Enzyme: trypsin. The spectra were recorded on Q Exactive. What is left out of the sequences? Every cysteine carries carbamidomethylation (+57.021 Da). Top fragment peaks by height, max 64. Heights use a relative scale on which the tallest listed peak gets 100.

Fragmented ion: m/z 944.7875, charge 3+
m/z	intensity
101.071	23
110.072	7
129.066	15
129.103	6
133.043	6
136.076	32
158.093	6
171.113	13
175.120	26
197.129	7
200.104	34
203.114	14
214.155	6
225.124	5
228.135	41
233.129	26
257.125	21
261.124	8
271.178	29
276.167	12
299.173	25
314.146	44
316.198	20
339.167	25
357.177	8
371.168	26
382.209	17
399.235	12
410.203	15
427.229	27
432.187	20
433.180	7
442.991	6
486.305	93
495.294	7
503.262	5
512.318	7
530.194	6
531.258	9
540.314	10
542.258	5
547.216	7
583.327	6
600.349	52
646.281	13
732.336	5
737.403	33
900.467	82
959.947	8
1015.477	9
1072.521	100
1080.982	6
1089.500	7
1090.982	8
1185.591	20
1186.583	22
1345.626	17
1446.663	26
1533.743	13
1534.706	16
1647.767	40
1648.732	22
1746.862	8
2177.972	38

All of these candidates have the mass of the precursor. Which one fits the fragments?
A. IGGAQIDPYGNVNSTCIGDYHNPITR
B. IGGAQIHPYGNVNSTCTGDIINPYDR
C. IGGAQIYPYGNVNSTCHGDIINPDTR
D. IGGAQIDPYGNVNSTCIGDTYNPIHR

Answer: A (IGGAQIDPYGNVNSTCIGDYHNPITR). Tally of matched b and y ions: 19 for A, 7 for B, 7 for C and 15 for D.

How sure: confident, 99%
Ions assigned: 101.071 [Q immonium], 110.072 [H immonium], 129.066 [GA internal], 133.043 [C(cam) immonium], 136.076 [Y immonium], 158.093 [y1-NH3], 171.113 [b2], 175.120 [y1], 200.104 [AQ internal], 228.135 [b3], 233.129 [PY-CO internal], 257.125 [GAQ internal], 261.124 [PY internal], 271.178 [a4], 276.167 [y2], 299.173 [b4], 314.146 [GGAQ internal], 357.177 [QID internal], 399.235 [a5], 410.203 [b5-NH3], 427.229 [b5], 432.187 [PYGN internal], 486.305 [y4], 512.318 [a6], 531.258 [PYGNV internal], 540.314 [b6], 583.327 [y5-NH3], 600.349 [y5], 737.403 [y6], 900.467 [y7], 1015.477 [y8], 1072.521 [y9], 1080.982 [y19-NH3++], 1089.500 [y19++], 1185.591 [b12], 1345.626 [y11], 1446.663 [y12], 1647.767 [b16], 2177.972 [y19]